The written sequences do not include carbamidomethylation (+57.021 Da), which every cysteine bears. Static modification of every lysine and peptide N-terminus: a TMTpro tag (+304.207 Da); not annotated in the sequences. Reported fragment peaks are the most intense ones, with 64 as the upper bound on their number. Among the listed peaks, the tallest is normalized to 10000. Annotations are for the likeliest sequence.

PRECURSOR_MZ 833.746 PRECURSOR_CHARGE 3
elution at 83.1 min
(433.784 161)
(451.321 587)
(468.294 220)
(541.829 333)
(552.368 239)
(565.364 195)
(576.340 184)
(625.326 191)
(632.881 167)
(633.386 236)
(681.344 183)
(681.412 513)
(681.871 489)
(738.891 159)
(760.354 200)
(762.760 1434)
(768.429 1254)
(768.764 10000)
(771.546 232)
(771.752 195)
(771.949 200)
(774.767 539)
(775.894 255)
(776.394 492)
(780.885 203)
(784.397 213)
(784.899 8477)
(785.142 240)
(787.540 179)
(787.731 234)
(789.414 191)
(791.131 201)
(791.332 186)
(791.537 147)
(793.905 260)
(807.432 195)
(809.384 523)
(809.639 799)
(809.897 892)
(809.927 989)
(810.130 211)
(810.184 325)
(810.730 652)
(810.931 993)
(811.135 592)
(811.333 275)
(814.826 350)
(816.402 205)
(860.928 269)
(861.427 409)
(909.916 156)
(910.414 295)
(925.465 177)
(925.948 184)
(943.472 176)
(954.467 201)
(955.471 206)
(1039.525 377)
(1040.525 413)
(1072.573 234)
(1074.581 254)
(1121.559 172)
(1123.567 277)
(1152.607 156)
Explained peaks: 451.321 -> y_1; 552.368 -> y_2; 681.412 -> y_3; 1039.525 -> y_6; 1152.607 -> y_7; 433.784 -> b_2 2+; 909.916 -> b_9 2+; 468.294 -> b_3-H3PO4 2+; 541.829 -> b_4-H3PO4 2+; 625.326 -> b_5-H3PO4 2+; 681.871 -> b_6-H3PO4 2+; 738.891 -> b_7-H3PO4 2+; 860.928 -> b_9-H3PO4 2+; 861.427 -> b_9-H3PO4 2+ isotope; 910.414 -> b_9 2+ isotope; 1040.525 -> y_6 isotope
Best candidate: KES(+79.97)FS(+79.97)INEDETK, probability 0.90
Modifications: phosphorylation on S3 and phosphorylation on S5; Monoisotopic mass: 2498.2165 Da; Share of listed intensity explained: 12%; Cleavages seen: 6 of 11; Precursor neutral mass: 2498.216 Da

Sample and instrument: Organism: Plasmodium falciparum 3D7. The sample was digested using trypsin. Run on Orbitrap Eclipse, fragmented with CID.